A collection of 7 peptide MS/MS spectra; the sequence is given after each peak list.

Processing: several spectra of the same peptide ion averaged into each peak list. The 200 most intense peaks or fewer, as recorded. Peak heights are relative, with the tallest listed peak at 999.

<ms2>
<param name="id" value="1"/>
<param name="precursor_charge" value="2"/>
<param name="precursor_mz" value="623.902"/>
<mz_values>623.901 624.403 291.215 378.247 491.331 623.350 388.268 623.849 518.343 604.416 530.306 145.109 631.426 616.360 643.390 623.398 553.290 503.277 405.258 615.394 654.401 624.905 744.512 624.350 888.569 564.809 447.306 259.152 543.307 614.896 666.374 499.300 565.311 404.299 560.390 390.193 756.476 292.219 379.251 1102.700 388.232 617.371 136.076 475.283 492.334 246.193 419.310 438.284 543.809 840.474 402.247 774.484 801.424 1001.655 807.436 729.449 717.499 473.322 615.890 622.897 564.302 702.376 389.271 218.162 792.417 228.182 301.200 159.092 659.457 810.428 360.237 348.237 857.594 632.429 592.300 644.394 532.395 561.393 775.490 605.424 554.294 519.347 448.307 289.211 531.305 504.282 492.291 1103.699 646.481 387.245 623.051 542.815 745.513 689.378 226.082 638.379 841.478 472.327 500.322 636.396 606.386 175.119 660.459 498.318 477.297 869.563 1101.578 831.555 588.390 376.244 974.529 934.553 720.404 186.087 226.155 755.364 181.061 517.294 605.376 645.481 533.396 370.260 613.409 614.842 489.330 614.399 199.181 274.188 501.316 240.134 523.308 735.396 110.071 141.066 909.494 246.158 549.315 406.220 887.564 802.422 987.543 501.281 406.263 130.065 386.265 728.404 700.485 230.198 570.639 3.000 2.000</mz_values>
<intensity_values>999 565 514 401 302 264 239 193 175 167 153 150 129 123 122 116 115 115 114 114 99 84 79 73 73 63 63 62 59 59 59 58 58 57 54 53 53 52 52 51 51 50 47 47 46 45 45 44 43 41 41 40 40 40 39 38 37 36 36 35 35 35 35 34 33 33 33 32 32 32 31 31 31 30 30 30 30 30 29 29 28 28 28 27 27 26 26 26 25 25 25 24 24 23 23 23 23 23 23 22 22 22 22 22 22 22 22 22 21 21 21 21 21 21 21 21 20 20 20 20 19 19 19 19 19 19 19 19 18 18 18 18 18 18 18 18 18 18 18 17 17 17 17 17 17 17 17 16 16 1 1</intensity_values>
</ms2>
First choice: [iTRAQ4plex]-TLGNLLLSK[iTRAQ4plex]
Match confidence: 0.99
Backbone bonds with an ion: 7 of 8
Explained peaks: 145.109 [intact tag]; 218.162 [a_1]; 246.158 [b_1]; 274.188 [y_1-NH3]; 291.215 [y_1]; 292.219 [y_1 13C]; 360.237 [y_2-H2O]; 378.247 [y_2]; 379.251 [y_2 13C]; 388.268 [a_3]; 389.271 [a_3 13C]; 473.322 [y_3-H2O]; 491.331 [y_3]; 492.334 [y_3 13C]; 530.306 [b_4]; 531.305 [b_4 13C]; 604.416 [y_4]; 605.424 [y_4 13C]; 614.896 [precursor-H2O(2+)]; 615.394 [precursor-NH3(2+)]; 615.890 [precursor-NH3(2+) 13C]; 623.901 [precursor(2+)]; 624.403 [precursor(2+) 13C]; 624.905 [precursor(2+) 13C2]; 643.390 [b_5]; 644.394 [b_5 13C]; 717.499 [y_5]; 756.476 [b_6]; 869.563 [b_7]; 888.569 [y_7]; 1001.655 [y_8]

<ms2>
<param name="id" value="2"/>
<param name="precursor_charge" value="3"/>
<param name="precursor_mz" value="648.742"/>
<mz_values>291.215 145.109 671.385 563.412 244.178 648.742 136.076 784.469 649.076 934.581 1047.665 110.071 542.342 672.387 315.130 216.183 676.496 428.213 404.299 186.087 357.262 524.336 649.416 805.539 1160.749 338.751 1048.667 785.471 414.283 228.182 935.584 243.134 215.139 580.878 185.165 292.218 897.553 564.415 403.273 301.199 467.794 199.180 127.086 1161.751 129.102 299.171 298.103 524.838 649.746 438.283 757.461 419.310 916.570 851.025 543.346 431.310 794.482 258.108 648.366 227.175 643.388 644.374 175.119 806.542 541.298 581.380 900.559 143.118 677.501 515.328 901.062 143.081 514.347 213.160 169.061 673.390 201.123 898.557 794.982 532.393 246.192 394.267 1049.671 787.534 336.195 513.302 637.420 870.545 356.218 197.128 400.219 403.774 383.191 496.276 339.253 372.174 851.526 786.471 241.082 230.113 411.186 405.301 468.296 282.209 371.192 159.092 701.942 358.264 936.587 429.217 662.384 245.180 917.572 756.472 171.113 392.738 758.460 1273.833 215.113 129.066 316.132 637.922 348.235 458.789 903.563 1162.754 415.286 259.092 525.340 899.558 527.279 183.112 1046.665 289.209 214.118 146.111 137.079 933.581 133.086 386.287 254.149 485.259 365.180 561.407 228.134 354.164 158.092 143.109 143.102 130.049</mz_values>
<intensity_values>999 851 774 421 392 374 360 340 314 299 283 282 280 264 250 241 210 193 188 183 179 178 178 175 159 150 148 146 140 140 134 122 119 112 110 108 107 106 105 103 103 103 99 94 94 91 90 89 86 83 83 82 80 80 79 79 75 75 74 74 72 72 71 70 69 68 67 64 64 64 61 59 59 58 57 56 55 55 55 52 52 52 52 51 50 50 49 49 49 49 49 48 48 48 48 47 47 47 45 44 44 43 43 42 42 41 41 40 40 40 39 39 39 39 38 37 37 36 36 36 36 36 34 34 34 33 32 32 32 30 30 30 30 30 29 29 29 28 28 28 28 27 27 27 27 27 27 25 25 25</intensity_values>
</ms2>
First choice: [iTRAQ4plex]-VIGQEIIIEEIK[iTRAQ4plex]K[iTRAQ4plex]
Match confidence: 0.99
Backbone bonds with an ion: 12 of 12
Explained peaks: 143.118 [internal IG-CO]; 145.109 [intact tag]; 146.111 [intact tag 13C]; 158.092 [internal GQ-CO]; 171.113 [internal IG]; 186.087 [internal GQ]; 199.180 [internal II-CO]; 215.139 [internal EI-CO]; 216.183 [a_1]; 227.175 [internal II]; 230.113 [internal QE-CO]; 241.082 [internal EE-H2O]; 243.134 [internal EI]; 244.178 [b_1]; 245.180 [b_1 13C]; 258.108 [internal QE]; 259.092 [internal EE]; 282.209 [y_2(2+)]; 291.215 [y_1]; 292.218 [y_1 13C]; 299.171 [internal IGQ]; 315.130 [internal GQE]; 316.132 [internal GQE 13C]; 338.751 [y_3(2+)]; 339.253 [y_3(2+) 13C]; 354.164 [internal IEE-H2O]; 356.218 [internal EII]; 357.262 [b_2]; 358.264 [b_2 13C]; 371.192 [internal QEI]; 372.174 [internal IEE]; 386.287 [a_3]; 394.267 [y_4-H2O(2+)]; 403.273 [y_4(2+)]; 403.774 [y_4(2+) 13C]; 414.283 [b_3]; 415.286 [b_3 13C]; 428.213 [internal IGQE]; 429.217 [internal IGQE 13C]; 458.789 [y_5-H2O(2+)]; 467.794 [y_5(2+)]; 468.296 [y_5(2+) 13C]; 485.259 [internal IIEE]; 514.347 [a_4]; 515.328 [y_6-H2O(2+)]; 524.336 [y_6(2+)]; 524.838 [y_6(2+) 13C]; 525.340 [y_6(2+) 13C2]; 542.342 [b_4]; 543.346 [b_4 13C]; 563.412 [y_2]; 564.415 [y_2 13C]; 580.878 [y_7(2+)]; 581.380 [y_7(2+) 13C]; 637.420 [y_8(2+)]; 637.922 [y_8(2+) 13C]; 643.388 [a_5]; 644.374 [internal EEIK[iTRAQ4plex]]; 648.742 [precursor(3+)]; 649.076 [precursor(3+) 13C]; 649.416 [precursor(3+) 13C2]; 649.746 [precursor(3+) 13C3]; 671.385 [b_5]; 672.387 [b_5 13C]; 673.390 [b_5 13C2]; 676.496 [y_3]; 677.501 [y_3 13C]; 701.942 [y_9(2+)]; 756.472 [a_6]; 757.461 [y_10-NH3(2+)]; 784.469 [b_6]; 785.471 [b_6 13C]; 786.471 [b_6 13C2]; 787.534 [y_4-H2O]; 794.482 [y_11(2+)]; 794.982 [y_11(2+) 13C]; 805.539 [y_4]; 806.542 [y_4 13C]; 851.025 [y_12(2+)]; 851.526 [y_12(2+) 13C]; 897.553 [b_7]; 898.557 [b_7 13C]; 899.558 [b_7 13C2]; 916.570 [y_5-H2O]; 917.572 [y_5-H2O 13C]; 934.581 [y_5]; 935.584 [y_5 13C]; 936.587 [y_5 13C2]; 1047.665 [y_6]; 1048.667 [y_6 13C]; 1049.671 [y_6 13C2]; 1160.749 [y_7]; 1161.751 [y_7 13C]; 1162.754 [y_7 13C2]; 1273.833 [y_8]

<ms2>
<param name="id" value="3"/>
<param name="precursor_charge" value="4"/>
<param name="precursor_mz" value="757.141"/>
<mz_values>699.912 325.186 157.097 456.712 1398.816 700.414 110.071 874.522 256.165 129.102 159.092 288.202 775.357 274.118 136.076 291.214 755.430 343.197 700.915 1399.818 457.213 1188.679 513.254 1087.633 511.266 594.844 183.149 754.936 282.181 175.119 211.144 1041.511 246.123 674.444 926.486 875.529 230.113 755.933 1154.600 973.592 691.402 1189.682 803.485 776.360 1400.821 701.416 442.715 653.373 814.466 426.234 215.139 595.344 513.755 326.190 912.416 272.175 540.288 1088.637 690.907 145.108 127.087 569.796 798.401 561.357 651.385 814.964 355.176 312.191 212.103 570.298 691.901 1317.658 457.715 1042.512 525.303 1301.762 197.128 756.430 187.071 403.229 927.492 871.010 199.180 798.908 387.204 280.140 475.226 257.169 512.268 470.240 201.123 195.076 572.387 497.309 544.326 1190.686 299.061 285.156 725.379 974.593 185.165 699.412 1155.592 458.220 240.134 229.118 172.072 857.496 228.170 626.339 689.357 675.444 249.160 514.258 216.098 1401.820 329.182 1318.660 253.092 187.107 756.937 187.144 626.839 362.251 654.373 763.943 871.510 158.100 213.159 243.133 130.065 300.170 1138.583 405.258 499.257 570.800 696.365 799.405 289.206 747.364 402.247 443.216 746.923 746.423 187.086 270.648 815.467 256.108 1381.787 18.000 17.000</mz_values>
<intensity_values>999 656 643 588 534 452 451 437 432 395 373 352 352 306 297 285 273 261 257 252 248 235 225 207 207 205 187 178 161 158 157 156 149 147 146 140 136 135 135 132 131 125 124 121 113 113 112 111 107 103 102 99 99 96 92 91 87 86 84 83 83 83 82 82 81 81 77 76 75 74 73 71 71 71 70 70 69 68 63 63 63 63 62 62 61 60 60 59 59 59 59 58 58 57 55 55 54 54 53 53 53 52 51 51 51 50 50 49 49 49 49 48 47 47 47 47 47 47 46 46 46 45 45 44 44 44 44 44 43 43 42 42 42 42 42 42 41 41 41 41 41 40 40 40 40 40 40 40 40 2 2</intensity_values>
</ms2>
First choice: [iTRAQ4plex]-VEESGEHIILGTGELYLDC[Carbamidomethyl]ILHDLR
Match confidence: 0.99
Backbone bonds with an ion: 15 of 24
Explained peaks: 110.071 [imm. H]; 136.076 [imm. Y]; 145.108 [intact tag]; 175.119 [y_1]; 216.098 [internal GTG]; 270.648 [y_4(2+)]; 288.202 [y_2]; 289.206 [y_2 13C]; 329.182 [internal LGTG]; 387.204 [internal C[Carbamidomethyl]IL]; 403.229 [y_3]; 456.712 [b_7(2+)]; 457.213 [b_7(2+) 13C]; 457.715 [b_7(2+) 13C2]; 458.220 [b_7(2+) 13C3]; 513.254 [b_8(2+)]; 513.755 [b_8(2+) 13C]; 514.258 [b_8(2+) 13C2]; 540.288 [y_4]; 569.796 [b_9(2+)]; 570.298 [b_9(2+) 13C]; 570.800 [b_9(2+) 13C2]; 626.339 [b_10(2+)]; 626.839 [b_10(2+) 13C]; 653.373 [y_5]; 654.373 [y_5 13C]; 696.365 [b_12-H2O(2+)]; 747.364 [a_6]; 775.357 [b_6]; 776.360 [b_6 13C]; 798.401 [b_14(2+)]; 798.908 [b_14(2+) 13C]; 799.405 [b_14(2+) 13C2]; 912.416 [b_7]; 926.486 [y_7]; 927.492 [y_7 13C]; 1041.511 [y_8]; 1042.512 [y_8 13C]; 1138.583 [b_9]; 1154.600 [y_9]; 1155.592 [y_9 13C]; 1317.658 [y_10]; 1318.660 [y_10 13C]

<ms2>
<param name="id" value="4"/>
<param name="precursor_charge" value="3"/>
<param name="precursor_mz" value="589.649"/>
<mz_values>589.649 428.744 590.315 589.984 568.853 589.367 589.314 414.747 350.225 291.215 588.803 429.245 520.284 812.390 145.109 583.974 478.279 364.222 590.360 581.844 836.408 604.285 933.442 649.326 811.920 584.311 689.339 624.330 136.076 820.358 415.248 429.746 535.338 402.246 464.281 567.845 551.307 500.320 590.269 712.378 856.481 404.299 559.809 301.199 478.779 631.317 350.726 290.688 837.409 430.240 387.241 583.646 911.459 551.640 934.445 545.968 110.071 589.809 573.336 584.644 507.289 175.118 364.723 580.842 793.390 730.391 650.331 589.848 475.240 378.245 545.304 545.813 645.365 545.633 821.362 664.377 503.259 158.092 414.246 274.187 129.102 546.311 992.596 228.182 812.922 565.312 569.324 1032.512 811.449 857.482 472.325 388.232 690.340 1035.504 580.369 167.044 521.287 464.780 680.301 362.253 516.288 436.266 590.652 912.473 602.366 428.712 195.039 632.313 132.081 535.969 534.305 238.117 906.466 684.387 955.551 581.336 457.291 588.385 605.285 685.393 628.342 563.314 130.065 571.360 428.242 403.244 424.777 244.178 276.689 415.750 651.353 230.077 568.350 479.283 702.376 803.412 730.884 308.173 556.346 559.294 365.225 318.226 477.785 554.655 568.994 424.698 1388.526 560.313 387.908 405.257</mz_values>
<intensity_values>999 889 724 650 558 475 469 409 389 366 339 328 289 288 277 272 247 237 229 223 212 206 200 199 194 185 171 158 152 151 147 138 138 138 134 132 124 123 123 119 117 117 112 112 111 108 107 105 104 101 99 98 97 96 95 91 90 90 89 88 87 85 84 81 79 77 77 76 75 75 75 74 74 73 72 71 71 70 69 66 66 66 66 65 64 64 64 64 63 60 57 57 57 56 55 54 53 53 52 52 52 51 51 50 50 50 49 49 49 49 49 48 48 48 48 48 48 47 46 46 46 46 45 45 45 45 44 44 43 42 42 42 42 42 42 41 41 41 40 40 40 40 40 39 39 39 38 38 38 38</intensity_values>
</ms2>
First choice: [iTRAQ4plex]-YK[iTRAQ4plex]FEVYEK[iTRAQ4plex]ND
Match confidence: 0.99
Backbone bonds with an ion: 7 of 9
Explained peaks: 136.076 [imm. Y]; 145.109 [intact tag]; 230.077 [y_2-H2O]; 290.688 [b_2(2+)]; 308.173 [b_1]; 364.222 [b_3(2+)]; 364.723 [b_3(2+) 13C]; 365.225 [b_3(2+) 13C2]; 428.744 [b_4(2+)]; 429.245 [b_4(2+) 13C]; 429.746 [b_4(2+) 13C2]; 478.279 [b_5(2+)]; 478.779 [b_5(2+) 13C]; 479.283 [b_5(2+) 13C2]; 503.259 [y_3-NH3]; 516.288 [internal EK[iTRAQ4plex]N]; 520.284 [y_3]; 521.287 [y_3 13C]; 559.809 [b_6(2+)]; 560.313 [b_6(2+) 13C]; 565.312 [internal YEK[iTRAQ4plex]]; 580.369 [b_2]; 583.646 [precursor-H2O(3+)]; 583.974 [precursor-NH3(3+)]; 584.311 [precursor-NH3(3+) 13C]; 584.644 [precursor-NH3(3+) 13C2]; 589.649 [precursor(3+)]; 589.984 [precursor(3+) 13C]; 590.315 [precursor(3+) 13C2]; 590.652 [precursor(3+) 13C3]; 624.330 [b_7(2+)]; 631.317 [y_4-H2O]; 632.313 [y_4-H2O 13C]; 649.326 [y_4]; 650.331 [y_4 13C]; 664.377 [internal VYEK[iTRAQ4plex]]; 730.391 [y_9(2+)]; 730.884 [y_9(2+) 13C]; 812.390 [y_5]; 856.481 [b_4]; 857.482 [b_4 13C]; 911.459 [y_6]; 912.473 [y_6 13C]; 955.551 [b_5]

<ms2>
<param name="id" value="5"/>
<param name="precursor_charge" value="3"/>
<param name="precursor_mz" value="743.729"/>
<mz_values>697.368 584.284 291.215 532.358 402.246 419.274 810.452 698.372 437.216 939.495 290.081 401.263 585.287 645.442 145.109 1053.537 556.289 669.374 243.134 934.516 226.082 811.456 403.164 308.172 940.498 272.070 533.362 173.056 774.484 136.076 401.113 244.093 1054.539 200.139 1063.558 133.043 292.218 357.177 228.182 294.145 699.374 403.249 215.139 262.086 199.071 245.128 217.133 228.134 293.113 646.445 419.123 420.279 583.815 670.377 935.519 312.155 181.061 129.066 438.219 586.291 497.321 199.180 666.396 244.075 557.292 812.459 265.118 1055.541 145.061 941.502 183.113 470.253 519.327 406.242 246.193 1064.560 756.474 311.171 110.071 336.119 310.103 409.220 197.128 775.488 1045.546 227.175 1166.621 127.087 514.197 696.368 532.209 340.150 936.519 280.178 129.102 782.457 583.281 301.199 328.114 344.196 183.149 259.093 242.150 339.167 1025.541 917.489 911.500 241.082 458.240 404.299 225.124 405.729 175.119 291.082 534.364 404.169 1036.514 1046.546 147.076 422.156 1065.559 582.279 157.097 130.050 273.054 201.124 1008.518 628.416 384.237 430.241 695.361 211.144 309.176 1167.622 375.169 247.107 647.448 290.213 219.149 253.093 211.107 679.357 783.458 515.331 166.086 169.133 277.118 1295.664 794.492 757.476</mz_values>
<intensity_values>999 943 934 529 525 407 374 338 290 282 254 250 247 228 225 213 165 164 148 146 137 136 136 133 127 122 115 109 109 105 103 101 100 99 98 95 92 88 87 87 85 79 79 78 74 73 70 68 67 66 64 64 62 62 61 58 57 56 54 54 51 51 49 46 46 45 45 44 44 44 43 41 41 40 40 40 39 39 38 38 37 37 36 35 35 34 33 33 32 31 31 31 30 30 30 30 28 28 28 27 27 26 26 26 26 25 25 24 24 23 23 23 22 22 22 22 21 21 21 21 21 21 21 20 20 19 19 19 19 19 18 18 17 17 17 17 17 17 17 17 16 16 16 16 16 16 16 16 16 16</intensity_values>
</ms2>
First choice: [iTRAQ4plex]-YEFLLENIEC[Carbamidomethyl]ELLQK[iTRAQ4plex]
Match confidence: 0.99
Backbone bonds with an ion: 14 of 14
Explained peaks: 133.043 [imm. C(cam)]; 136.076 [imm. Y]; 145.109 [intact tag]; 199.180 [internal LL-CO]; 200.139 [internal NI-CO]; 215.139 [internal LE-CO]; 225.124 [internal LE-H2O]; 226.082 [internal EN-H2O]; 227.175 [internal LL]; 228.134 [internal NI]; 242.150 [internal LQ]; 243.134 [internal LE]; 244.093 [internal EN]; 262.086 [internal EC[Carbamidomethyl]-CO]; 272.070 [internal EC[Carbamidomethyl]-H2O]; 277.118 [internal EF]; 280.178 [a_1]; 290.081 [internal EC[Carbamidomethyl]]; 291.082 [internal EC[Carbamidomethyl] 13C]; 291.215 [y_1]; 292.218 [y_1 13C]; 308.172 [b_1]; 309.176 [b_1 13C]; 339.167 [internal LEN-H2O]; 357.177 [internal LEN]; 401.113 [internal EC[Carbamidomethyl]E-H2O]; 401.263 [y_2-H2O]; 402.246 [y_2-NH3]; 403.164 [internal IEC[Carbamidomethyl]]; 403.249 [y_2-NH3 13C]; 404.169 [internal IEC[Carbamidomethyl] 13C]; 409.220 [a_2]; 419.123 [internal EC[Carbamidomethyl]E]; 419.274 [y_2]; 420.279 [y_2 13C]; 437.216 [b_2]; 438.219 [b_2 13C]; 515.331 [y_3-NH3]; 532.209 [internal IEC[Carbamidomethyl]E]; 532.358 [y_3]; 533.362 [y_3 13C]; 534.364 [y_3 13C2]; 556.289 [a_3]; 557.292 [a_3 13C]; 584.284 [b_3]; 585.287 [b_3 13C]; 586.291 [b_3 13C2]; 628.416 [y_4-NH3]; 645.442 [y_4]; 646.445 [y_4 13C]; 647.448 [y_4 13C2]; 669.374 [a_4]; 670.377 [a_4 13C]; 679.357 [b_4-H2O]; 697.368 [b_4]; 698.372 [b_4 13C]; 699.374 [b_4 13C2]; 756.474 [y_5-H2O]; 757.476 [y_5-H2O 13C]; 774.484 [y_5]; 775.488 [y_5 13C]; 782.457 [a_5]; 783.458 [a_5 13C]; 810.452 [b_5]; 811.456 [b_5 13C]; 812.459 [b_5 13C2]; 911.500 [a_6]; 917.489 [y_6-NH3]; 934.516 [y_6]; 935.519 [y_6 13C]; 936.519 [y_6 13C2]; 939.495 [b_6]; 940.498 [b_6 13C]; 941.502 [b_6 13C2]; 1025.541 [a_7]; 1036.514 [b_7-NH3]; 1045.546 [y_7-H2O]; 1046.546 [y_7-H2O 13C]; 1053.537 [b_7]; 1054.539 [b_7 13C]; 1055.541 [b_7 13C2]; 1063.558 [y_7]; 1064.560 [y_7 13C]; 1065.559 [y_7 13C2]; 1166.621 [b_8]; 1167.622 [b_8 13C]; 1295.664 [b_9]

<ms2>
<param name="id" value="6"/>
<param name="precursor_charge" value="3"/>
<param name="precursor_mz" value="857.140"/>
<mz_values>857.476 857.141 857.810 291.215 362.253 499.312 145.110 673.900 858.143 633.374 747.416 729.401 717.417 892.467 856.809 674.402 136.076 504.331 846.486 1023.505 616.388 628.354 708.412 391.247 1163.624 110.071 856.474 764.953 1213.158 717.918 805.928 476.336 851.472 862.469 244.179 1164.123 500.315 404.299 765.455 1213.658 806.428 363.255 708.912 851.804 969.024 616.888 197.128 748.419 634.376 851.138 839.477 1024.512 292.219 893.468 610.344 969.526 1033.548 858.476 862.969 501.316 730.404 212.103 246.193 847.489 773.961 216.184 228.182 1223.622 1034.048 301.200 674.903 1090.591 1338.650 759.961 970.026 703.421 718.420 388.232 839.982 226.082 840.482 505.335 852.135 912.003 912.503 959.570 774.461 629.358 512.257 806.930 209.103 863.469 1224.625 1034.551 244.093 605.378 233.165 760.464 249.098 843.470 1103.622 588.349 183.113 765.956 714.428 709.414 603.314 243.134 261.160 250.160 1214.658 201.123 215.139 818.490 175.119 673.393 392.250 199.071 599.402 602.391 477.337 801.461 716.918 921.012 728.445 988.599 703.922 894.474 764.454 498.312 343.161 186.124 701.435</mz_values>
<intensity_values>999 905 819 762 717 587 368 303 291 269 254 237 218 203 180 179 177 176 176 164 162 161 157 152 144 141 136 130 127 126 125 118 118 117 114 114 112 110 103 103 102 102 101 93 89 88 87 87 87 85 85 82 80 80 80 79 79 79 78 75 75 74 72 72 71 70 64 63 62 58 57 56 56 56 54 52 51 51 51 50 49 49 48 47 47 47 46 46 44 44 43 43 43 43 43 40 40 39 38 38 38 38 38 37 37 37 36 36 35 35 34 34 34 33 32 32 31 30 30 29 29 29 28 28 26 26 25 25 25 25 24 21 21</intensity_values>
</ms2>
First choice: [iTRAQ4plex]-VFLENVIK[iTRAQ4plex]DSIMYTEHAK[iTRAQ4plex]
Match confidence: 0.99
Backbone bonds with an ion: 17 of 17
Explained peaks: 110.071 [imm. H]; 136.076 [imm. Y]; 145.110 [intact tag]; 183.113 [internal SI-H2O]; 201.123 [internal SI]; 209.103 [internal HA]; 215.139 [internal LE-CO]; 216.184 [a_1]; 226.082 [internal EN-H2O]; 233.165 [internal FL-CO]; 243.134 [internal LE]; 244.093 [internal EN]; 244.179 [b_1]; 250.160 [y_3(2+)]; 261.160 [internal FL]; 291.215 [y_1]; 292.219 [y_1 13C]; 343.161 [internal ENV]; 362.253 [y_2]; 363.255 [y_2 13C]; 388.232 [internal K[iTRAQ4plex]D]; 391.247 [b_2]; 392.250 [b_2 13C]; 476.336 [a_3]; 477.337 [a_3 13C]; 499.312 [y_3]; 500.315 [y_3 13C]; 501.316 [internal IK[iTRAQ4plex]D]; 504.331 [b_3]; 505.335 [b_3 13C]; 512.257 [y_7(2+)]; 588.349 [internal IK[iTRAQ4plex]DS]; 599.402 [internal NVIK[iTRAQ4plex]]; 603.314 [y_9-H2O(2+)]; 605.378 [a_4]; 610.344 [y_4-H2O]; 616.388 [b_8(2+)]; 616.888 [b_8(2+) 13C]; 628.354 [y_4]; 629.358 [y_4 13C]; 633.374 [b_4]; 634.376 [b_4 13C]; 673.900 [b_9(2+)]; 674.402 [b_9(2+) 13C]; 674.903 [b_9(2+) 13C2]; 708.412 [b_10-H2O(2+)]; 708.912 [b_10-H2O(2+) 13C]; 709.414 [b_10-H2O(2+) 13C2]; 717.417 [b_10(2+)]; 717.918 [b_10(2+) 13C]; 718.420 [b_10(2+) 13C2]; 729.401 [y_5]; 730.404 [y_5 13C]; 747.416 [b_5]; 748.419 [b_5 13C]; 764.953 [b_11-H2O(2+)]; 765.455 [b_11-H2O(2+) 13C]; 765.956 [b_11-H2O(2+) 13C2]; 773.961 [b_11(2+)]; 774.461 [b_11(2+) 13C]; 805.928 [y_11(2+)]; 806.428 [y_11(2+) 13C]; 806.930 [y_11(2+) 13C2]; 818.490 [a_6]; 839.477 [b_12(2+)]; 839.982 [b_12(2+) 13C]; 840.482 [b_12(2+) 13C2]; 846.486 [b_6]; 847.489 [b_6 13C]; 851.138 [precursor-H2O(3+)]; 851.472 [precursor-H2O(3+) 13C]; 851.804 [precursor-H2O(3+) 13C2]; 852.135 [precursor-H2O(3+) 13C3]; 857.141 [precursor(3+)]; 857.476 [precursor(3+) 13C]; 857.810 [precursor(3+) 13C2]; 858.143 [precursor(3+) 13C3]; 862.469 [y_12(2+)]; 862.969 [y_12(2+) 13C]; 863.469 [y_12(2+) 13C2]; 892.467 [y_6]; 893.468 [y_6 13C]; 894.474 [y_6 13C2]; 912.003 [y_13(2+)]; 912.503 [y_13(2+) 13C]; 921.012 [b_13(2+)]; 959.570 [b_7]; 969.024 [y_14(2+)]; 969.526 [y_14(2+) 13C]; 970.026 [y_14(2+) 13C2]; 1023.505 [y_7]; 1024.512 [y_7 13C]; 1033.548 [y_15(2+)]; 1034.048 [y_15(2+) 13C]; 1034.551 [y_15(2+) 13C2]; 1163.624 [y_17(2+)]; 1164.123 [y_17(2+) 13C]; 1223.622 [y_9]; 1224.625 [y_9 13C]; 1338.650 [y_10]

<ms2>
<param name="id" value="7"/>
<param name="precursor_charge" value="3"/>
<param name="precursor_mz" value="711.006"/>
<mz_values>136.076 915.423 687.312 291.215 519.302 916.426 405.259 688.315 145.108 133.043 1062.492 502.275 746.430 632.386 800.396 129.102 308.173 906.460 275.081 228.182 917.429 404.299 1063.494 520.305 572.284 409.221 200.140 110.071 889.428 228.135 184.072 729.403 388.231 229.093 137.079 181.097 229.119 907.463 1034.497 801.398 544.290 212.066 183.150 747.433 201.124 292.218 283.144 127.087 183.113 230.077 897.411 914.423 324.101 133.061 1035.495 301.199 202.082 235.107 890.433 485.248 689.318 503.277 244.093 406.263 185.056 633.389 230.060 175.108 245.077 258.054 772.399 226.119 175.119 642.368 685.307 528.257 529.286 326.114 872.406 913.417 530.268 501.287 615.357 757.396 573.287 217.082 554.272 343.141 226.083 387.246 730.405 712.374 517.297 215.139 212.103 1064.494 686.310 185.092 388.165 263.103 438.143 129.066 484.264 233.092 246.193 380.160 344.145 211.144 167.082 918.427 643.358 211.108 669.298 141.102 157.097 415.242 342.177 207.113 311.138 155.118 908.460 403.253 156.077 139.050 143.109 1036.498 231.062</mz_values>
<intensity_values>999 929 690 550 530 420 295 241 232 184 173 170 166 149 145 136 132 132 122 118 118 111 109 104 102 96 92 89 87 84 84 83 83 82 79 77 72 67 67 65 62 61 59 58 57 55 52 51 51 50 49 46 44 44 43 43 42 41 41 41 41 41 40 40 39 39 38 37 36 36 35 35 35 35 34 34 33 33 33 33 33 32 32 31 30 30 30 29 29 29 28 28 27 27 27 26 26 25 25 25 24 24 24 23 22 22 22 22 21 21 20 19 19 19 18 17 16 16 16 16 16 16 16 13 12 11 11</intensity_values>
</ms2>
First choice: [iTRAQ4plex]-YTYDLDFYC[Carbamidomethyl]NINNK[iTRAQ4plex]
Match confidence: 0.99
Backbone bonds with an ion: 13 of 13
Explained peaks: 133.043 [imm. C(cam)]; 136.076 [imm. Y]; 137.079 [imm. Y 13C]; 145.108 [intact tag]; 200.140 [internal NI-CO]; 201.124 [internal DL-CO]; 228.135 [internal NI]; 229.093 [internal NN]; 229.119 [internal DL]; 235.107 [internal DF-CO]; 263.103 [internal DF]; 275.081 [internal C[Carbamidomethyl]N]; 283.144 [internal FY-CO]; 291.215 [y_1]; 292.218 [y_1 13C]; 308.173 [b_1]; 311.138 [internal FY]; 324.101 [internal YC[Carbamidomethyl]]; 342.177 [internal NIN]; 344.145 [internal DLD]; 387.246 [y_2-H2O]; 388.165 [internal C[Carbamidomethyl]NI]; 388.231 [y_2-NH3]; 405.259 [y_2]; 406.263 [y_2 13C]; 409.221 [b_2]; 438.143 [internal YC[Carbamidomethyl]N]; 501.287 [y_3-H2O]; 502.275 [y_3-NH3]; 503.277 [y_3-NH3 13C]; 519.302 [y_3]; 520.305 [y_3 13C]; 544.290 [a_3]; 554.272 [b_3-H2O]; 572.284 [b_3]; 573.287 [b_3 13C]; 615.357 [y_4-NH3]; 632.386 [y_4]; 633.389 [y_4 13C]; 669.298 [b_4-H2O]; 687.312 [b_4]; 688.315 [b_4 13C]; 689.318 [b_4 13C2]; 729.403 [y_5-NH3]; 730.405 [y_5-NH3 13C]; 746.430 [y_5]; 747.433 [y_5 13C]; 772.399 [a_5]; 800.396 [b_5]; 801.398 [b_5 13C]; 889.428 [y_6-NH3]; 890.433 [y_6-NH3 13C]; 897.411 [b_6-H2O]; 906.460 [y_6]; 907.463 [y_6 13C]; 908.460 [y_6 13C2]; 915.423 [b_6]; 916.426 [b_6 13C]; 917.429 [b_6 13C2]; 918.427 [b_6 13C3]; 1034.497 [a_7]; 1035.495 [a_7 13C]; 1036.498 [a_7 13C2]; 1062.492 [b_7]; 1063.494 [b_7 13C]; 1064.494 [b_7 13C2]

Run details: Sample source (organism): Plasmodium falciparum. Peptides were fragmented with HCD.